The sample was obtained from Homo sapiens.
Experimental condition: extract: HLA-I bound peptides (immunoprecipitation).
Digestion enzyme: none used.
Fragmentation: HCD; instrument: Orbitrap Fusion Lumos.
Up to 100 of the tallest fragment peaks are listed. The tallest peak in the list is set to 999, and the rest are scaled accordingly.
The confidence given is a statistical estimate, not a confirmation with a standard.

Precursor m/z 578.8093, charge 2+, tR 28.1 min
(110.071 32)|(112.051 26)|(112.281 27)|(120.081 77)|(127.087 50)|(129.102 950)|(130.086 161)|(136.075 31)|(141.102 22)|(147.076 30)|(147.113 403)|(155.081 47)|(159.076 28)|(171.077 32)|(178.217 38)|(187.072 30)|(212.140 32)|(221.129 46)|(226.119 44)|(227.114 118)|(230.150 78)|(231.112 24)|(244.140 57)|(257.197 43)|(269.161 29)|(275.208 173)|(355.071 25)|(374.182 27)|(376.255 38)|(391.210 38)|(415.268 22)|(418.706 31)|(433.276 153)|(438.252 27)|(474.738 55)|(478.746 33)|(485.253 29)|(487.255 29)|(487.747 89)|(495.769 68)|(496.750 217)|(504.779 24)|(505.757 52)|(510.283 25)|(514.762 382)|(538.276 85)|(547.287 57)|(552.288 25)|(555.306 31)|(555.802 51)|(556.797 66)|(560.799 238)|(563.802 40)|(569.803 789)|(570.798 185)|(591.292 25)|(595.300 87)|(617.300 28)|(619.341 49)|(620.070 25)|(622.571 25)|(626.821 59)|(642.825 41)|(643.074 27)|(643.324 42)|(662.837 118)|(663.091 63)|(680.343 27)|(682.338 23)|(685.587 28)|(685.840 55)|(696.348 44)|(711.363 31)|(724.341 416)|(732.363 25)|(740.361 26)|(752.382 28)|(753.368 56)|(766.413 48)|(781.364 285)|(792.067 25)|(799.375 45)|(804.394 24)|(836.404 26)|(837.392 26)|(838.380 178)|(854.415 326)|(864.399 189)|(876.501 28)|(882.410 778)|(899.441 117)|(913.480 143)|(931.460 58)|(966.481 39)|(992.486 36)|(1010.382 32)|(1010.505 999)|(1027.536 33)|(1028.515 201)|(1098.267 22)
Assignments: imm. F (120.081); y1-H2O (129.102); y1-NH3 (130.086); y1 (147.113); int(GT) (159.076); int(GE) (187.072); int(TK-H2O) (212.140); b2-NH3 (227.114); int(TK) (230.150); b2 (244.140); y2-H2O (257.197); y2 (275.208); b3-NH3 (374.182); y3 (376.255); b3 (391.210); y4-H2O (415.268); y4 (433.276); b9-H2O++ (496.750); b9++ (505.757); a4 (510.283); b4 (538.276); precursor-H2O++ (569.803); b5 (595.300); y6 (619.341); a6 (696.348); b6 (724.341); a7 (753.368); y7 (766.413); b7 (781.364); a8 (854.415); b8-H2O (864.399); b8 (882.410); y8 (913.480); b9-H2O (992.486); b9 (1010.505)
Peptide matches:
1) SRFFGEGTKK (0.99)
PTMs: none; Calculated monoisotopic mass: 1155.6037 Da; Error: +0.3 ppm; Intensity explained: 67%; Protein: Apolipoprotein B-100 (APOB, P04114); Protein positions: 296-305; Neutral mass: 1155.604 Da; Order not shown by the fragments: S1-R2